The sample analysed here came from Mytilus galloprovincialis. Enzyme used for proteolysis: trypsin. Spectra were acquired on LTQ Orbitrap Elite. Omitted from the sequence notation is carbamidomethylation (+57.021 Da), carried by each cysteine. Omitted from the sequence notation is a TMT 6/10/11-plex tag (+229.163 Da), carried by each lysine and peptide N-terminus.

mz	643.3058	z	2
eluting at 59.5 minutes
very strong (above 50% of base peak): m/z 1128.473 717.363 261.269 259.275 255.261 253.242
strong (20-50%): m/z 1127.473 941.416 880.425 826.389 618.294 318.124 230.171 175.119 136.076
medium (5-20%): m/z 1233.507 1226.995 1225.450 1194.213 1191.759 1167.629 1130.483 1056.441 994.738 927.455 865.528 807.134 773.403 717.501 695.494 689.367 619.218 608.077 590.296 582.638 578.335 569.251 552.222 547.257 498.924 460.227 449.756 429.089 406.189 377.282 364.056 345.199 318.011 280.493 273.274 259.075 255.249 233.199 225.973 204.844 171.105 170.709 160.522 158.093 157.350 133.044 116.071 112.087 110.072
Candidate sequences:
1. DDSAVYACR (firm)
Modified residues: only the fixed ones
Chemical formula: C50[13C]4H85N14[15N]O19S
Theoretical neutral mass: 1284.5971 Da
Intensity explained: 36%
Neutral mass: 1284.597 Da
Residues whose order the peaks leave open: A7-C8
Fragment annotation: 112.087 R-NH3 immonium | 133.044 C(cam) immonium | 136.076 Y immonium | 158.093 y1-NH3 | 175.119 y1 | 230.171 whole tag | 318.124 y2-NH3 | 345.199 b1 | 406.189 y3 | 460.227 b2 | 547.257 b3 | 552.222 y4-NH3 | 569.251 y4 | 590.296 a4 | 618.294 b4 | 689.367 a5 | 717.363 b5 | 826.389 y7 | 880.425 b6 | 941.416 y8